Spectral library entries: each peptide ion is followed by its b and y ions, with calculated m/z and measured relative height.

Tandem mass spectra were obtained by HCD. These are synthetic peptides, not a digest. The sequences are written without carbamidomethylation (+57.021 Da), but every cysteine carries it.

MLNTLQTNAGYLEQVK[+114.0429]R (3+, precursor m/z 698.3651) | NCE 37
175.12|780 y1+
245.13|280 b2+
359.17|80 b3+
417.26|350 y2+
460.22|190 b4+
516.33|440 y3+
573.31|130 b5+
644.38|710 y4+
773.43|1000 y5+
886.51|870 y6+
1049.57|230 y7+
1106.60|570 y8+
1177.63|260 y9+
1291.68|140 y10+
1392.72|130 y11+

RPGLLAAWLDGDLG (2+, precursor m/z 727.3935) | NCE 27
189.12|420 y2+
254.16|90 b2+
304.15|30 y3+
340.22|20 b7++
361.17|40 y4+
424.27|70 b4+
433.26|250 b8++
476.20|90 y5+
489.80|290 b9++
537.35|130 b5+
547.31|240 b10++
575.82|90 b11++
589.28|120 y6+
608.39|210 b6+
633.34|980 b12++
679.42|530 b7+
689.88|230 b13++
775.36|80 y7+
846.40|20 y8+
865.50|710 b8+
978.59|420 b9+
1093.62|220 b10+
1150.64|100 b11+
1265.66|1000 b12+

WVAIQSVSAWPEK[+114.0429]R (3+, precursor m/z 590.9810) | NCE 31
175.12|40 y1+
286.15|100 b2+
322.18|260 y4++
357.19|80 b3+
415.22|40 y5++
417.26|80 y2+
470.28|20 b4+
546.30|50 y3+
598.33|20 b5+
643.35|1000 y4+
651.33|20 y10++
685.37|40 b6+
829.43|220 y5+
900.47|110 y6+
987.50|280 y7+
1086.57|40 y8+
1173.60|50 y9+
1301.66|10 y10+

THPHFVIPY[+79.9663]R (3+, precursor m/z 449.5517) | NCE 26
175.12|80 y1+
237.12|20 b4++
239.11|230 b2+
258.10|200 y3++
310.65|250 b5++
314.65|30 y4++
360.18|250 b6++
416.73|50 b7++
418.15|10 y2+
473.23|170 b4+
506.24|70 y7++
515.20|1000 y3+
554.77|340 y8++
620.29|170 b5+
628.29|320 y4+
719.36|230 b6+
727.35|190 y5+
832.45|30 b7+
874.42|150 y6+

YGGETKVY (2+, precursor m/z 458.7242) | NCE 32
182.08|1000 y1+
221.09|760 b2+
278.11|250 b3+
281.15|140 y2+
407.16|80 b4+
409.24|340 y3+
508.20|90 b5+
510.29|320 y4+
636.30|150 b6+
639.33|40 y5+
696.36|280 y6+
735.37|310 b7+
753.38|880 y7+

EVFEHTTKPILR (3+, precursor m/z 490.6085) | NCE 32
175.12|330 y1+
229.12|80 b2+
249.67|290 y4++
288.20|120 y2+
313.72|20 y5++
401.29|180 y3+
414.77|60 y7++
483.30|420 y8++
498.34|1000 y4+
547.82|190 y9++
621.35|550 y10++
626.43|110 y5+
670.89|30 y11++
727.48|260 y6+
828.53|290 y7+
965.59|50 y8+

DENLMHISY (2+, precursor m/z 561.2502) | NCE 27
182.08|850 y1+
245.08|1000 b2+
269.11|720 y2+
359.12|660 b3+
370.66|50 b6++
382.20|490 y3+
439.22|30 y7++
470.71|50 b8++
472.20|200 b4+
503.74|10 y8++
519.26|430 y4+
603.24|40 b5+
650.30|700 y5+
740.30|370 b6+
763.38|360 y6+
853.39|310 b7+
877.42|930 y7+
940.42|400 b8+
1006.47|10 y8+

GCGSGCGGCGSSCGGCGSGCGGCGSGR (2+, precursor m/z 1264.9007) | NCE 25
175.12|120 y1+
232.14|90 y2+
319.17|130 y3+
376.19|210 y4+
536.22|170 y5+
593.25|120 y6+
650.27|360 y7+
810.30|140 y8+
853.24|140 b9+
867.32|370 y9+
947.31|70 y20++
954.35|120 y10+
997.29|120 b11+
1011.37|410 y11+
1055.84|150 y22++
1084.32|520 b12+
1127.86|200 y24++
1156.37|1000 y25++
1171.40|220 y12+
1228.43|200 y13+
1236.39|160 y26++
1244.35|100 b13+
1285.45|390 y14+
1301.38|70 b14+
1445.48|320 y15+
1518.43|130 b16+
1532.51|420 y16+
1619.54|190 y17+
1662.48|100 b18+
1676.56|280 y18+
1719.50|80 b19+
1836.59|100 y19+
1879.53|80 b20+
1893.61|80 y20+
1950.64|150 y21+
1993.58|70 b22+

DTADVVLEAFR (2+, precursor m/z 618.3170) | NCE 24
175.12|428 y1+
217.08|286 b2+
393.22|286 y3+
403.15|428 b4+
502.21|428 b5+
522.27|571 y4+
601.28|428 b6+
635.35|1000 y5+
714.37|143 b7+
734.42|1000 y6+
833.49|428 y7+
948.51|428 y8+
1019.55|286 y9+

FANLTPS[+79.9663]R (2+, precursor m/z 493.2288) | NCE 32
175.12|470 y1+
219.11|1000 b2+
333.16|830 b3+
342.12|50 y2+
439.17|110 y3+
446.24|60 b4+
540.22|230 y4+
547.29|60 b5+
767.34|270 y6+

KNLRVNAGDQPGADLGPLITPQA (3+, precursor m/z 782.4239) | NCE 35
218.11|140 y2+
315.17|1000 y3+
416.21|130 y4+
484.77|20 b9++
512.33|10 b4+
548.80|70 b10++
597.32|10 b11++
625.83|20 b12++
661.35|30 b13++
718.87|120 b14++
725.44|10 b6+
775.41|30 b15++
803.92|160 b16++
852.44|50 b17++
908.99|90 b18++
965.53|40 b19++
968.53|140 b9+
1016.05|40 b20++
1096.59|120 b10+
1436.72|20 b14+

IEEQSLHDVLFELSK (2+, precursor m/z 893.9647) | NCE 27
147.11|222 y1+
234.14|667 y2+
243.13|333 b2+
347.23|444 y3+
372.18|222 b3+
476.27|333 y4+
587.27|111 b5+
623.34|333 y5+
700.35|111 b6+
708.38|333 y12++
720.85|222 b12++
736.42|333 y6+
772.90|1000 y13++
835.49|222 y7+
837.41|667 b7+
950.52|444 y8+
952.44|222 b8+
1051.51|333 b9+
1087.58|778 y9+
1164.59|333 b10+
1200.66|222 y10+
1287.69|333 y11+
1311.66|222 b11+
1440.70|444 b12+
1544.80|111 y13+
1553.78|222 b13+

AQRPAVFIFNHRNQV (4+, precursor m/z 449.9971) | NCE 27
118.09|70 y1+
178.61|40 b3++
200.10|50 b2+
246.14|10 y2+
262.65|140 b5++
312.18|70 b6++
327.18|70 y5++
356.20|110 b3+
360.19|10 y3+
384.20|100 y6++
385.72|30 b7++
392.21|50 y9+++
425.23|20 y10+++
453.26|20 b4+
457.73|500 y7++
481.26|40 y12+++
514.28|560 y8++
516.29|110 y4+
524.29|720 b5+
533.30|390 y13+++
560.63|30 b14+++
575.98|520 y14+++
587.81|1000 y9++
623.36|330 b6+
637.34|140 y10++
653.35|140 y5+
672.86|40 y11++
721.39|50 y12++
767.39|180 y6+
770.43|80 b7+
883.51|20 b8+
914.46|220 y7+
1027.54|10 y8+